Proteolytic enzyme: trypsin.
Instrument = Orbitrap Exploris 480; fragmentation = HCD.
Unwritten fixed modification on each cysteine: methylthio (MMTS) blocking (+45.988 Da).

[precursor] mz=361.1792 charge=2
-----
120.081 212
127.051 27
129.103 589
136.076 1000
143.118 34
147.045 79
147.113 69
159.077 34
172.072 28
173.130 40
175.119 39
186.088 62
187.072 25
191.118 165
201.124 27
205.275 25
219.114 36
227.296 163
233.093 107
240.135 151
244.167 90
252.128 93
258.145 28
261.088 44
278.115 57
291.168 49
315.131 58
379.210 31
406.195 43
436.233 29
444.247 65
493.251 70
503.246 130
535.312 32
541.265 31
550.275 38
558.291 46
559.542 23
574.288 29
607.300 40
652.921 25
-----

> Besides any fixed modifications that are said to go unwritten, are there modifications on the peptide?
No modification to report.

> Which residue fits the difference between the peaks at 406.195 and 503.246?
Subtraction gives 97.051, which matches the residue mass of proline (P) (97.053).

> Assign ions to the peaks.
immonium F 120.08
y1-H2O+ 129.10
y1+ 147.11
a2+ 191.12
b2+ 219.11
y5++ 252.13
y3+ 291.17
y4+ 406.20
y5+ 503.25
y6+ 574.29

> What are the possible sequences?
1. FAPDGSK - 98%

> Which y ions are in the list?
y1, y3, y4, y5 and y6.

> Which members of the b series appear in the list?
b2.

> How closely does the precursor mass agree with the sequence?
Calculated m/z: 361.1794; error: -0.6 ppm.